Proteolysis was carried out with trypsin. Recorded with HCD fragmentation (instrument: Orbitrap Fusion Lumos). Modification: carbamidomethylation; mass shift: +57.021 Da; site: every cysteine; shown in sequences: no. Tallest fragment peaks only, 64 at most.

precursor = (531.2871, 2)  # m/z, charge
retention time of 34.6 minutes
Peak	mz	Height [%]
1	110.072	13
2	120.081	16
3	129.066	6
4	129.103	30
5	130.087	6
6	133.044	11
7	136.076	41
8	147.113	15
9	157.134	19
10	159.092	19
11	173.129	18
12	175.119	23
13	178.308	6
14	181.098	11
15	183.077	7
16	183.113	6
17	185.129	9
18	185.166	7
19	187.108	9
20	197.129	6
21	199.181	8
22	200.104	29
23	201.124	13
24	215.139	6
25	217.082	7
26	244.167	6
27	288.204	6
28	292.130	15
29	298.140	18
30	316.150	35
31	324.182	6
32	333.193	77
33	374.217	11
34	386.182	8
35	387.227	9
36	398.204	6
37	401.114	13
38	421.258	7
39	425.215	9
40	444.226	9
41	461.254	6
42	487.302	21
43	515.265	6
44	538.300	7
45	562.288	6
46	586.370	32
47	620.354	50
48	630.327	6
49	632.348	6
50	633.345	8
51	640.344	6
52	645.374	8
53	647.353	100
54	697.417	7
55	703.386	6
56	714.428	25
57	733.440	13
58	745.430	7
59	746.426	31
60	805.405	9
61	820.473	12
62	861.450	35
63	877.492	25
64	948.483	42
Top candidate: ISDVPEFVR (prob. 0.99)
Matched intensity: 34% | Bonds covered: 6 of 8 | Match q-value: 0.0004 | Neutral mass: 1060.560 Da
What each peak is: y5 (647.353), y8 (948.483), b3 (316.150), y7 (861.450), y6 (746.426), y1 (175.119), a2 (173.129), b3-H2O (298.140), F immonium (120.081), b2 (201.124), y3 (421.258), b2-H2O (183.113), y5++ (324.182), y5-NH3 (630.327)